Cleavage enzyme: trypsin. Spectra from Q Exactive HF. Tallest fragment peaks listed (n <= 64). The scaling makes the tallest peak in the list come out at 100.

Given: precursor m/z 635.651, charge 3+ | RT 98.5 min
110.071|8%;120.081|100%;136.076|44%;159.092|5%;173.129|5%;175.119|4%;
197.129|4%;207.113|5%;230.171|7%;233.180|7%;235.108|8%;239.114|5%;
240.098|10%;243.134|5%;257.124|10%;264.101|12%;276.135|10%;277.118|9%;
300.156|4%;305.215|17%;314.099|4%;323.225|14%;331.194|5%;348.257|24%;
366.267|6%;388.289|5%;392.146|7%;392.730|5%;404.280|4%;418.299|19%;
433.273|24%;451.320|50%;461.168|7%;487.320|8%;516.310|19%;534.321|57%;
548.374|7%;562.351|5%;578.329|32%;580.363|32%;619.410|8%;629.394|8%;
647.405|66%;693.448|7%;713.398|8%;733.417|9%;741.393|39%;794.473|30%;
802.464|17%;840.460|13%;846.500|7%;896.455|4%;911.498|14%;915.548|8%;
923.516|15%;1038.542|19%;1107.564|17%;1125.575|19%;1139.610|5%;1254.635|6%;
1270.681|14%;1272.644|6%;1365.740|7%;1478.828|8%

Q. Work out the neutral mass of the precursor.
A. 1903.931 Da, where the mass equals 3 times (m/z − 1.00728).

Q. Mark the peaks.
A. {"y2 +MN": 264.101, "b1 +(+304.21)-Q": 433.273, "b2 +T": 534.321, "b3 +L": 647.405, "b4 +F": 794.473, "b5 +E": 923.516, "b6 +D": 1038.542, "b7 +S": 1125.575, "b8 +F": 1272.644, "b2-H2O": 516.310, "b3-H2O": 629.394, "b7-H2O": 1107.564, "b8-H2O": 1254.635, "a3": 619.410, "int SF-CO": 207.113, "int SF": 235.108, "int QQ": 257.124, "int FQ": 276.135, "int FE": 277.118, "int FED": 392.146, "imm(F)": 120.081, "whole tag": 305.215}

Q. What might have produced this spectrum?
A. (+304.21)-QTLFEDSFQQIMN
Confidence: 0.99